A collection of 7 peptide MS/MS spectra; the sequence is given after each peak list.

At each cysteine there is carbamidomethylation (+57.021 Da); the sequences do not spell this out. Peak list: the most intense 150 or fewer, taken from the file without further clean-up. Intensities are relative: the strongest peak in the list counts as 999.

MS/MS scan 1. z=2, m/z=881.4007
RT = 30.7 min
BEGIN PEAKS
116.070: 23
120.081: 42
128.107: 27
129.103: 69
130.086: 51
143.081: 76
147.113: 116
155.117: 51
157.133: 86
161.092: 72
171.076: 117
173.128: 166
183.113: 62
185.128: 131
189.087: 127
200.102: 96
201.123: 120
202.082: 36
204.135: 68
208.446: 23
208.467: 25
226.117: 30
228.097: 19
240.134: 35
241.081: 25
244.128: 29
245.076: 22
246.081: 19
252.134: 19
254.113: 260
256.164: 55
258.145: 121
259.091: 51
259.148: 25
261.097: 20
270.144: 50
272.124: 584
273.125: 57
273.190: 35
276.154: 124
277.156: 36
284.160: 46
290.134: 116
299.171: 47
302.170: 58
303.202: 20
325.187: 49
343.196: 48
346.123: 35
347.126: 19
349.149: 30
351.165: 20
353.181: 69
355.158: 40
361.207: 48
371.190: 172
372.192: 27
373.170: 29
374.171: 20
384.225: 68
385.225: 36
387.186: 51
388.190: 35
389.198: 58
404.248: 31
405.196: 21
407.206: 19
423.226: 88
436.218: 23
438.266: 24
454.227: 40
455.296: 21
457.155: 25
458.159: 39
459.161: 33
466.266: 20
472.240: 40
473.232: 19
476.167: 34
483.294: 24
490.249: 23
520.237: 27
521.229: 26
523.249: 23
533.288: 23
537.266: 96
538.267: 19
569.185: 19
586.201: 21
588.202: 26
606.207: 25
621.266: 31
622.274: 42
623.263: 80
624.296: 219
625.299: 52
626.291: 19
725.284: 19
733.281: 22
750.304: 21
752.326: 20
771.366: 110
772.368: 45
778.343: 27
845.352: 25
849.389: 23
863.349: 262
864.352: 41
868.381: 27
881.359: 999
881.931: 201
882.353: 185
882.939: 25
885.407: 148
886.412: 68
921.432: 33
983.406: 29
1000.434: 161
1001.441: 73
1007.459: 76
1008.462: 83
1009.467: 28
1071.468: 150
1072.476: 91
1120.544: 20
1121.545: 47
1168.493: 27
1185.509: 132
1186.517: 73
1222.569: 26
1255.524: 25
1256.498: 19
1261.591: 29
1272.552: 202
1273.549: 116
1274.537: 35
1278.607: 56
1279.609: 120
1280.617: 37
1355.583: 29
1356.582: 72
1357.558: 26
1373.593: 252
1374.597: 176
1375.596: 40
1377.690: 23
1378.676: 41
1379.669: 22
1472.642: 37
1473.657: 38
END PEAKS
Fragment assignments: 147.113 (y1), 276.154 (y2), 423.226 (y3), 537.266 (y4), 624.296 (y5), 771.366 (y6), 885.407 (y7), 1000.434 (y8), 1071.468 (y9), 1185.509 (y10), 1272.552 (y11), 1373.593 (y12), 189.087 (b2), 290.134 (b3), 389.198 (b4), 490.249 (b5), 129.103 (y1-H2O), 130.086 (y1-NH3), 258.145 (y2-H2O), 520.237 (y4-NH3), 868.381 (y7-NH3), 983.406 (y8-NH3), 1168.493 (y10-NH3), 1255.524 (y11-NH3), 1355.583 (y12-H2O), 1356.582 (y12-NH3), 778.343 (y14-H2O²⁺), 171.076 (b2-H2O), 272.124 (b3-H2O), 371.190 (b4-H2O), 472.240 (b5-H2O), 161.092 (a2), 361.207 (a4), 173.128 (internal TV-CO), 183.113 (internal TV-H2O), 201.123 (internal TV), 202.082 (internal SN), 284.160 (internal TVT-H2O), 302.170 (internal TVT), 349.149 (internal NFS), 120.081 (F immonium), 259.148 (y2-H2O 13C), 273.125 (b3-H2O 13C), 277.156 (y2 13C), 372.192 (b4-H2O 13C), 538.267 (y4 13C), 625.299 (y5 13C), 772.368 (y6 13C), 886.412 (y7 13C), 1001.441 (y8 13C), 1072.476 (y9 13C), 1186.517 (y10 13C), 1273.549 (y11 13C), 1374.597 (y12 13C), 1375.596 (y12 13C2)
What it could be: {"TSTVTSNAN(deam)NFSNFEK": "almost certain, 98%"}
Modifications: deamidation on N9; Chemical formula: C74H112N20O30; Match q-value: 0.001; Measured neutral mass: 1760.787 Da

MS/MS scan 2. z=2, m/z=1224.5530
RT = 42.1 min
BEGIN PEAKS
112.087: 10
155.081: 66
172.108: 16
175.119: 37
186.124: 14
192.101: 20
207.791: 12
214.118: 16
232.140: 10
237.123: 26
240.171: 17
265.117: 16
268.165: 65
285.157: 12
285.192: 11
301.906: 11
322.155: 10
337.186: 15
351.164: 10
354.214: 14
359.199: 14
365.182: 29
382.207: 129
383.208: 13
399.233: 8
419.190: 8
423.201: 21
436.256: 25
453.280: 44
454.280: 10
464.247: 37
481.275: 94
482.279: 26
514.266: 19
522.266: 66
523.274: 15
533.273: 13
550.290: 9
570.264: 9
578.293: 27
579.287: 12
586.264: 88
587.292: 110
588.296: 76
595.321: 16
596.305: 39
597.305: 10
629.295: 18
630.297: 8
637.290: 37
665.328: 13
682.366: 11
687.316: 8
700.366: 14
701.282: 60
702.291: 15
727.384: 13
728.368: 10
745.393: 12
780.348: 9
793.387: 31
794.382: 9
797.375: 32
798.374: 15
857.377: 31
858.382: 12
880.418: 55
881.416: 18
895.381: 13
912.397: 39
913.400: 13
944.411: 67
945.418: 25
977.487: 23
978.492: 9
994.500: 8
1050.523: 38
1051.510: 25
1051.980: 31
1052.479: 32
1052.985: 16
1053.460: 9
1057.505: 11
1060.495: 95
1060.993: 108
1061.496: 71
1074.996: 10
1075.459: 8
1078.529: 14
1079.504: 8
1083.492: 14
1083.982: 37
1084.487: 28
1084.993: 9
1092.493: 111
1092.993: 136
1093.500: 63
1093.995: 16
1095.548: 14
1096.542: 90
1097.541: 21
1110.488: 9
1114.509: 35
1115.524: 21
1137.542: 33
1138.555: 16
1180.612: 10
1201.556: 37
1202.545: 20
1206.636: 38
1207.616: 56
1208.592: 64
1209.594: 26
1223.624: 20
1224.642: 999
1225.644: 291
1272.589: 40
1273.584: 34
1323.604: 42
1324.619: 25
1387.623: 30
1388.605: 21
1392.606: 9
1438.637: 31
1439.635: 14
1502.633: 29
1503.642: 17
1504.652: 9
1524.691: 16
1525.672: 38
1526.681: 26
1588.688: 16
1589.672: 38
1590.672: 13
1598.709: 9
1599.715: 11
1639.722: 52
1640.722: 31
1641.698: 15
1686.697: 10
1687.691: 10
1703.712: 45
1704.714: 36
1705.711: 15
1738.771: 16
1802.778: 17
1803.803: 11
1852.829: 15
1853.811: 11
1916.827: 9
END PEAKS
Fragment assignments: 175.119 (y1), 322.155 (y2), 423.201 (y3), 586.264 (y4), 701.282 (y5), 857.377 (y7), 944.411 (y8), 1057.505 (y9), 1114.509 (y10), 1201.556 (y11), 1272.589 (y12), 1387.623 (y13), 1502.633 (y14), 1589.672 (y15), 1703.712 (y16), 1802.778 (y17), 1916.827 (y18), 1092.493 (y21²⁺), 265.117 (b2), 419.190 (b4), 745.393 (b7), 522.266 (y4-CH4SO), 637.290 (y5-CH4SO), 793.387 (y7-CH4SO), 880.418 (y8-CH4SO), 1050.523 (y10-CH4SO), 1208.592 (y12-CH4SO), 1438.637 (y14-CH4SO), 1525.672 (y15-CH4SO), 1639.722 (y16-CH4SO), 1686.697 (y16-NH3), 1852.829 (y18-CH4SO), 1060.495 (y21-CH4SO²⁺), 1083.492 (y21-H2O²⁺), 1083.982 (y21-NH3²⁺), 514.266 (b5-H2O), 629.295 (b6-NH3), 727.384 (b7-H2O), 728.368 (b7-NH3), 237.123 (a2), 268.165 (internal PGL), 285.157 (internal GLN), 382.207 (internal PGLN), 481.275 (internal PGLNV), 595.321 (internal PGLNVN), 112.087 (R-NH3 immonium), 383.208 (internal PGLN 13C), 482.279 (internal PGLNV 13C), 523.274 (y4-CH4SO 13C), 630.297 (b6-NH3 13C), 702.291 (y5 13C), 858.382 (y7 13C), 881.416 (y8-CH4SO 13C), 945.418 (y8 13C), 1060.993 (y21-CH4SO²⁺ 13C), 1061.496 (y21-CH4SO²⁺ 13C2), 1084.487 (y21-NH3²⁺ 13C), 1084.993 (y21-NH3²⁺ 13C2), 1092.993 (y21²⁺ 13C), 1093.500 (y21²⁺ 13C2), 1093.995 (y21²⁺ 13C3), 1209.594 (y12-CH4SO 13C), 1273.584 (y12 13C), 1439.635 (y14-CH4SO 13C), 1503.642 (y14 13C), 1504.652 (y14 13C2), 1526.681 (y15-CH4SO 13C), 1590.672 (y15 13C), 1640.722 (y16-CH4SO 13C), 1687.691 (y16-NH3 13C), 1704.714 (y16 13C), 1705.711 (y16 13C2)
What it could be: {"YTPGLNVNSN(deam)DASGLSGVDYTM(ox)R": "highly likely, 95%"}
Modifications: deamidation on N10 and oxidation on M22; Chemical formula: C102H158N28O40S; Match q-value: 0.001; Measured neutral mass: 2447.091 Da

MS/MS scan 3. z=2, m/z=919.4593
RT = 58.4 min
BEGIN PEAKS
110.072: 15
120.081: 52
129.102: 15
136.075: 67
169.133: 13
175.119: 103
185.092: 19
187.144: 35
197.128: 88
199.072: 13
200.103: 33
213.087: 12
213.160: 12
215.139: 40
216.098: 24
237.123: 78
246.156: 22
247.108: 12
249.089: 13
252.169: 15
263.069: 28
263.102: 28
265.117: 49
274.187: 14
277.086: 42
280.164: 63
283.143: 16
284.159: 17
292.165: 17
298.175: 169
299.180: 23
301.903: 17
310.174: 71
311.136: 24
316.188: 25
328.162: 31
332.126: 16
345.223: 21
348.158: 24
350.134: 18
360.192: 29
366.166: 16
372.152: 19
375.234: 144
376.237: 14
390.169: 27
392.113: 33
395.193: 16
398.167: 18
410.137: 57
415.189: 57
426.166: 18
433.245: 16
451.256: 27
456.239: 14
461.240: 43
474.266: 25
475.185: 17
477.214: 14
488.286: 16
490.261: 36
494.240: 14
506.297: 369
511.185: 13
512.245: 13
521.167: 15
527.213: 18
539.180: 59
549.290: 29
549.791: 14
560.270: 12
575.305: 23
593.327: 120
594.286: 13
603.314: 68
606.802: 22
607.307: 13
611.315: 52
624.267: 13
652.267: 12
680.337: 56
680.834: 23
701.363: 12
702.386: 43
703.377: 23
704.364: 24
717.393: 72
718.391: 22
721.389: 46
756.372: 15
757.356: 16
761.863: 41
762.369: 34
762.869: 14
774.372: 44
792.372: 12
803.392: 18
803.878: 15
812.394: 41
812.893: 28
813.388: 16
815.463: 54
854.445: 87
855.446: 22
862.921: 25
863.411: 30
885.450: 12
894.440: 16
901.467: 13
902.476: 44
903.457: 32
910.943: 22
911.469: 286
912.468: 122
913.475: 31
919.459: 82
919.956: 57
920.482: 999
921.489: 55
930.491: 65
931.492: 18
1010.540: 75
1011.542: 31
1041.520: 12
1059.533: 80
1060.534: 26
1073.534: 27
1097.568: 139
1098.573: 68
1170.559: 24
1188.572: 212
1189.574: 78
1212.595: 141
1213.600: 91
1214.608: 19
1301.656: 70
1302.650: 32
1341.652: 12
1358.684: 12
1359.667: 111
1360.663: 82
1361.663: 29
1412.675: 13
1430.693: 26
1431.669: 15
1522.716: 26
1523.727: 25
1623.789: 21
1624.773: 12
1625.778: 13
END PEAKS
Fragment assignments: 175.119 (y1), 274.187 (y2), 375.234 (y3), 490.261 (y4), 717.393 (y6), 854.445 (y7), 911.469 (y8), 456.239 (y8²⁺), 1010.540 (y9), 1097.568 (y10), 549.290 (y10²⁺), 1212.595 (y11), 606.802 (y11²⁺), 1359.667 (y12), 680.337 (y12²⁺), 1522.716 (y13), 761.863 (y13²⁺), 1623.789 (y14), 812.394 (y14²⁺), 862.921 (y15²⁺), 215.139 (b2), 316.188 (b3), 894.440 (y8-NH3), 1341.652 (y12-H2O), 803.392 (y14-H2O²⁺), 803.878 (y14-NH3²⁺), 197.128 (b2-H2O), 298.175 (b3-H2O), 461.240 (b4-H2O), 187.144 (a2), 910.943 (parent-NH3²⁺), 919.459 (parent²⁺), 237.123 (internal TY-CO), 247.108 (internal TY-H2O), 263.102 (internal FD), 265.117 (internal TY), 283.143 (internal YF-CO), 311.136 (internal YF), 332.126 (internal FDS-H2O), 348.158 (internal TTY-H2O), 350.134 (internal FDS), 366.166 (internal TTY), 426.166 (internal YFD), 527.213 (internal TYFD), 110.072 (H immonium), 120.081 (F immonium), 136.075 (Y immonium), 299.180 (b3-H2O 13C), 376.237 (y3 13C), 549.791 (y10²⁺ 13C), 607.307 (y11²⁺ 13C), 680.834 (y12²⁺ 13C), 718.391 (y6 13C), 762.369 (y13²⁺ 13C), 762.869 (y13²⁺ 13C2), 812.893 (y14²⁺ 13C), 813.388 (y14²⁺ 13C2), 855.446 (y7 13C), 912.468 (y8 13C), 913.475 (y8 13C2), 919.956 (parent²⁺ 13C), 1011.542 (y9 13C), 1098.573 (y10 13C), 1213.600 (y11 13C), 1214.608 (y11 13C2), 1360.663 (y12 13C), 1361.663 (y12 13C2), 1523.727 (y13 13C)
What it could be: {"LTTYFDSVGHNLDTVR": "almost certain, 99%"}
Modifications: none; Chemical formula: C81H124N22O27; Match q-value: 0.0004; Measured neutral mass: 1836.904 Da

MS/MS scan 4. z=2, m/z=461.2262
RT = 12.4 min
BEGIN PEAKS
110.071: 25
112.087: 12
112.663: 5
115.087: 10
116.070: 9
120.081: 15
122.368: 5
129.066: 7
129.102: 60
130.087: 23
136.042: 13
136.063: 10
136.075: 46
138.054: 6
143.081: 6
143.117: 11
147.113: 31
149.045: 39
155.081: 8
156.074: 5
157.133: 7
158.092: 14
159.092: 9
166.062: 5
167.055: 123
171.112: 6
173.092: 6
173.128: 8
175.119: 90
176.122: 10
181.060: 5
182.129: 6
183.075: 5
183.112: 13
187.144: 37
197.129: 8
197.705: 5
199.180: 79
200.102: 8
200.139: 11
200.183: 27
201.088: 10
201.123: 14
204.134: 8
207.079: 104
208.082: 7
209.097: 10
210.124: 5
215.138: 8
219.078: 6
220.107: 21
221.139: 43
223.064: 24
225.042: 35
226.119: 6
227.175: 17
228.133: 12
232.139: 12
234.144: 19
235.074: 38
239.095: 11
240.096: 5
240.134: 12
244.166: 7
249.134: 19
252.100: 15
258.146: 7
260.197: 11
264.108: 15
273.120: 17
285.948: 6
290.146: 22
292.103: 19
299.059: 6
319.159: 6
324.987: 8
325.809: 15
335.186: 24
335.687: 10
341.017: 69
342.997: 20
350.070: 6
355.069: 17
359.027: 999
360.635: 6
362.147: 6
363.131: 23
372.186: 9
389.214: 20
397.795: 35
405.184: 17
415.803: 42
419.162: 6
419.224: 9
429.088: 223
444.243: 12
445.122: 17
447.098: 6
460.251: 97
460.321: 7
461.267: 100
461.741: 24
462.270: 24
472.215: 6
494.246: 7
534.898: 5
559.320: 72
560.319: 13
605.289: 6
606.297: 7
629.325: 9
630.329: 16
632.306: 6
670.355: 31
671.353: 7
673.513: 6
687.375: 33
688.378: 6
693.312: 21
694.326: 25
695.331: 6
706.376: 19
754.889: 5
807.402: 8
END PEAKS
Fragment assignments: 175.119 (y1), 290.146 (y2), 389.214 (y3), 559.320 (y5), 687.375 (y6), 235.074 (b2), 363.131 (b3), 632.306 (b6), 158.092 (y1-NH3), 273.120 (y2-NH3), 372.186 (y3-NH3), 670.355 (y6-NH3), 335.186 (y6-H2O²⁺), 136.042 (a1), 207.079 (a2), 112.087 (R-NH3 immonium), 176.122 (y1 13C), 208.082 (a2 13C), 335.687 (y6-H2O²⁺ 13C), 560.319 (y5 13C), 671.353 (y6-NH3 13C), 688.378 (y6 13C)
What it could be: {"M(diox)AQVAVDR": "highly likely, 90%"}
Modifications: dioxidation on M1; Chemical formula: C36H64N12O14S; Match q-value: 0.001; Measured neutral mass: 920.438 Da

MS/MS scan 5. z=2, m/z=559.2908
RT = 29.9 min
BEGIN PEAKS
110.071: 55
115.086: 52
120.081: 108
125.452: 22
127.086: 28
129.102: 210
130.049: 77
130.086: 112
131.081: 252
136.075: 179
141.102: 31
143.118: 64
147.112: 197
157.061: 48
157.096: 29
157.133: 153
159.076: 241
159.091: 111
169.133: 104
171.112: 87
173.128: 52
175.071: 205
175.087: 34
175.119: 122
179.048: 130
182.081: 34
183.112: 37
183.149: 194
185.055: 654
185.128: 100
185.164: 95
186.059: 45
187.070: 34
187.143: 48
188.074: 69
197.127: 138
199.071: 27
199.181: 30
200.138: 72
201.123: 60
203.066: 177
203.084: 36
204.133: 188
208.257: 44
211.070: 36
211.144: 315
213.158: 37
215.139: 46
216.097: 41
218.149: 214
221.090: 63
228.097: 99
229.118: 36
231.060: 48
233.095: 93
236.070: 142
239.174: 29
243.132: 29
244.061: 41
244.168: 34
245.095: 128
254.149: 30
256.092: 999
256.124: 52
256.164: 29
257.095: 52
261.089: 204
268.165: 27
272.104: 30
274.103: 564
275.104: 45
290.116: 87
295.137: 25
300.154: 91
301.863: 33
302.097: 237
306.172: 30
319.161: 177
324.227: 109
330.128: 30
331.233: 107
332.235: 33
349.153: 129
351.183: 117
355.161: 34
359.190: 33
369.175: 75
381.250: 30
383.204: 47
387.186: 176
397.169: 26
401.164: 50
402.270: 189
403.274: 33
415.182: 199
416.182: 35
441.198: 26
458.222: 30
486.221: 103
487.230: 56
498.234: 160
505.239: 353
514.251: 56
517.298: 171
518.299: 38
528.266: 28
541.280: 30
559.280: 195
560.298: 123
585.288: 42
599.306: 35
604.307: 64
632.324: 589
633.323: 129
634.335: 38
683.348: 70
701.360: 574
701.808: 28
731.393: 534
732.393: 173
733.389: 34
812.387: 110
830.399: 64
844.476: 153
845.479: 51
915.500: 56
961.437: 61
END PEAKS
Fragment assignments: 147.112 (y1), 218.149 (y2), 331.233 (y3), 402.270 (y4), 517.298 (y5), 632.324 (y6), 731.393 (y7), 844.476 (y8), 203.066 (b2), 274.103 (b3), 387.186 (b4), 129.102 (y1-H2O), 130.086 (y1-NH3), 200.138 (y2-H2O), 201.123 (y2-NH3), 185.055 (b2-H2O), 256.092 (b3-H2O), 369.175 (b4-H2O), 175.071 (a2), 359.190 (a4), 256.164 (internal ALA), 300.154 (internal DAL), 302.097 (internal N(deam)DA), 330.128 (internal VN(deam)D), 401.164 (internal VN(deam)DA), 415.182 (internal N(deam)DAL), 186.059 (b2-H2O 13C), 257.095 (b3-H2O 13C), 275.104 (b3 13C), 332.235 (y3 13C), 403.274 (y4 13C), 416.182 (internal N(deam)DAL 13C), 518.299 (y5 13C), 633.323 (y6 13C), 732.393 (y7 13C), 845.479 (y8 13C)
What it could be: {"DSALVN(deam)DALAK": "almost certain, 99%"}
Modifications: deamidation on N6; Chemical formula: C47H80N12O19; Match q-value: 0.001; Measured neutral mass: 1116.567 Da

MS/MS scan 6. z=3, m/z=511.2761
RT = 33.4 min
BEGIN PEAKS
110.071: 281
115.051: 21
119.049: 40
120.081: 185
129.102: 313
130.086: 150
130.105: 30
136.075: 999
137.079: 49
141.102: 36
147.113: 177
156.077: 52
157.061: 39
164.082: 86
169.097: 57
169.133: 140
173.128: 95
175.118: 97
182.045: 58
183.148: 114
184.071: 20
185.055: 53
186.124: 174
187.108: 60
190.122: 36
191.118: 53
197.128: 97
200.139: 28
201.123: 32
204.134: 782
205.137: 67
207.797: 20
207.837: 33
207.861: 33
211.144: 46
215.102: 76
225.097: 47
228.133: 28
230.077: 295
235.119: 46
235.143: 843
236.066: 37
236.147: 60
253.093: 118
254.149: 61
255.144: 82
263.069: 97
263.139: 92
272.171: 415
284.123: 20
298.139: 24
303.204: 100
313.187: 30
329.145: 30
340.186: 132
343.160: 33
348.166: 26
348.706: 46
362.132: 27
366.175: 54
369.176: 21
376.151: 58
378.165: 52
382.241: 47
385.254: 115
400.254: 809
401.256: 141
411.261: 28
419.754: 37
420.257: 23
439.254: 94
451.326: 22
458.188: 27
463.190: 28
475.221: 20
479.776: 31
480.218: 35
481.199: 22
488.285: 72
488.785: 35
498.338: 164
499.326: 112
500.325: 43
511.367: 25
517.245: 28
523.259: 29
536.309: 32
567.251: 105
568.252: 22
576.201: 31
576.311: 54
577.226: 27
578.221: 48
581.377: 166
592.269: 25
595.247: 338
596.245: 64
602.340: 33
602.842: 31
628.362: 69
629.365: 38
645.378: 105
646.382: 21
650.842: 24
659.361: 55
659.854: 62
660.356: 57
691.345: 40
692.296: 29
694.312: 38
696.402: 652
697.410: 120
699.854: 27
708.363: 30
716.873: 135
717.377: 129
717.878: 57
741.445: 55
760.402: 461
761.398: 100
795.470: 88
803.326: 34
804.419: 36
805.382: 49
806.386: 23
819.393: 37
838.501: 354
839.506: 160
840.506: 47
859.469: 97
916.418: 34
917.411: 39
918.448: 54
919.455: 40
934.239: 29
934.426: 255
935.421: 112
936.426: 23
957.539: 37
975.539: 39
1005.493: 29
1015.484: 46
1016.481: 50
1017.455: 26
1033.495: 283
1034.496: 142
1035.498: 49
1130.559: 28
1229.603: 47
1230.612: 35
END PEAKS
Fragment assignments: 147.113 (y1), 204.134 (y2), 303.204 (y3), 400.254 (y4), 499.326 (y5), 628.362 (y6), 741.445 (y7), 838.501 (y8), 419.754 (y8²⁺), 488.285 (y9²⁺), 602.340 (y11²⁺), 659.361 (y12²⁺), 716.873 (y13²⁺), 215.102 (b2), 329.145 (b3), 694.312 (b6), 1033.495 (b9), 517.245 (b9²⁺), 1229.603 (b11), 129.102 (y1-H2O), 130.086 (y1-NH3), 186.124 (y2-H2O), 382.241 (y4-H2O), 957.539 (y9-H2O), 479.776 (y9-NH3²⁺), 650.842 (y12-NH3²⁺), 708.363 (y13-NH3²⁺), 1015.484 (b9-H2O), 187.108 (a2), 1005.493 (a9), 254.149 (internal PVG), 340.186 (internal PIE), 343.160 (internal N(deam)NL), 366.175 (internal LDH), 439.254 (internal PIEV), 458.188 (internal N(deam)NLD), 480.218 (internal NLDH), 536.309 (internal PIEVP), 110.071 (H immonium), 130.105 (y1-H2O 13C), 205.137 (y2 13C), 401.256 (y4 13C), 420.257 (y8²⁺ 13C), 488.785 (y9²⁺ 13C), 500.325 (y5 13C), 602.842 (y11²⁺ 13C), 629.365 (y6 13C), 717.377 (y13²⁺ 13C), 717.878 (y13²⁺ 13C2), 839.506 (y8 13C), 840.506 (y8 13C2), 1016.481 (b9-H2O 13C), 1034.496 (b9 13C), 1035.498 (b9 13C2), 1230.612 (b11 13C)
What it could be: {"VN(deam)NLDHPIEVPVGK": "almost certain, 98%"}
Modifications: deamidation on N2; Chemical formula: C68H110N18O22; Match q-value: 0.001; Measured neutral mass: 1530.806 Da

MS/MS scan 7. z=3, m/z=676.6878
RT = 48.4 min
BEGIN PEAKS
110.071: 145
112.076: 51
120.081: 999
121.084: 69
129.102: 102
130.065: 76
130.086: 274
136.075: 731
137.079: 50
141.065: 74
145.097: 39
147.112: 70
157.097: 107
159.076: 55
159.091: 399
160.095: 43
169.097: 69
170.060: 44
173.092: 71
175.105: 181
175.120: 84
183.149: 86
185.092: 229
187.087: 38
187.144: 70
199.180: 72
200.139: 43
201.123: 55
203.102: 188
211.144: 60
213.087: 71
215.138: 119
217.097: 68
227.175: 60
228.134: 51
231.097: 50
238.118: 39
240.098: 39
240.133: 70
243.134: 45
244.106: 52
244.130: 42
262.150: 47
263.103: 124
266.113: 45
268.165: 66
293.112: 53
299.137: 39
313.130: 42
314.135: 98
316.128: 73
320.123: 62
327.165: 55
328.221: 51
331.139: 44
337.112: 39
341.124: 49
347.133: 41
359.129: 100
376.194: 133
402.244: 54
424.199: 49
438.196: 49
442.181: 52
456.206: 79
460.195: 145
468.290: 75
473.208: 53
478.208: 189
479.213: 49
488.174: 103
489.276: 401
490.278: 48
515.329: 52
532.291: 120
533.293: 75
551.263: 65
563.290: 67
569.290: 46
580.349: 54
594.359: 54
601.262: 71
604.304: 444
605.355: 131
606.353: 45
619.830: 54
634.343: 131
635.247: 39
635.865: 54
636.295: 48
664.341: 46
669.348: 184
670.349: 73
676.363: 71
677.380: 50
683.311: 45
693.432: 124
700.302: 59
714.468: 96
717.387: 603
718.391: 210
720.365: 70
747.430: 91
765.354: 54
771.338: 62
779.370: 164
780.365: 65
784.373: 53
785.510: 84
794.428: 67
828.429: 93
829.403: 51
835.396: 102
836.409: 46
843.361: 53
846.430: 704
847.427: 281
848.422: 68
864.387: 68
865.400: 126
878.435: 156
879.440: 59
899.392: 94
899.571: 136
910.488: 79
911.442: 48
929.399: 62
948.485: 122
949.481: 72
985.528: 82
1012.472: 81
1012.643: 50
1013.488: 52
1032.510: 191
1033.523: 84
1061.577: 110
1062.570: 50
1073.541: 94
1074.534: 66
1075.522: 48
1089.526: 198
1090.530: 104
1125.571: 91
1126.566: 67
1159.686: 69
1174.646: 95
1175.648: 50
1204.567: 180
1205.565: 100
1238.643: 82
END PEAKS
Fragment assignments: 175.120 (y1), 532.291 (y4), 669.348 (y5), 784.373 (y6), 899.392 (y7), 1012.472 (y8), 1125.571 (y9), 563.290 (y9²⁺), 1238.643 (y10), 619.830 (y10²⁺), 203.102 (b2), 468.290 (y4-CH4SO), 948.485 (y8-CH4SO), 1061.577 (y9-CH4SO), 185.092 (b2-H2O), 314.135 (b3-H2O), 175.105 (a2), 110.071 (H immonium), 533.293 (y4 13C), 670.349 (y5 13C), 949.481 (y8-CH4SO 13C), 1126.566 (y9 13C)
What it could be: {"TTETAATILLIDDHPM(ox)LR isolated at M+1": "highly likely, 90%"}
Modifications: oxidation on M16; Chemical formula: C87H147N23O30S; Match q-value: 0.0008; Measured neutral mass: 2027.042 Da (M+1 peak)

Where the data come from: For digestion, trypsin was used. Instrument and fragmentation method: Q Exactive, HCD.